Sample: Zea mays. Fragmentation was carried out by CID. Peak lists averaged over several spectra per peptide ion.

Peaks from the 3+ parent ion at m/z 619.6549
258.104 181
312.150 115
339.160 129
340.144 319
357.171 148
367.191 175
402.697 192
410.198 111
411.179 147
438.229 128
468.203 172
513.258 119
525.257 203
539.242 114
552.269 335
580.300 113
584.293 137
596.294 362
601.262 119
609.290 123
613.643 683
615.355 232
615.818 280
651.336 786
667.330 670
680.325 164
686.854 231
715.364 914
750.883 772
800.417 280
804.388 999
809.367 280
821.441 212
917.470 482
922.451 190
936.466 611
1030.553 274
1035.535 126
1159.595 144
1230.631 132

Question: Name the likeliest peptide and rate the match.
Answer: QEVAGAAAELLHAASAYGK, 99%

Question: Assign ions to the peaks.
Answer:
mz,ion
804.388,y8
715.364,y15++
651.336,y13++
750.883,y16++
613.643,prec-H2O+++
667.330,y7
917.470,y9
596.294,y6
340.144,b3-NH3
800.417,y17++
809.367,b9-H2O
615.818,y12++
1030.553,y10
686.854,y14++
525.257,y5
402.697,y8++
922.451,b10-H2O
258.104,b2
367.191,y3
468.203,b5-NH3
680.325,b8-H2O
357.171,b3
411.179,b4-NH3
1159.595,y11
1230.631,y12
339.160,b3-H2O
438.229,y4
1035.535,b11-H2O
609.290,b7-H2O
539.242,b6-NH3
580.300,y11++
410.198,b4-H2O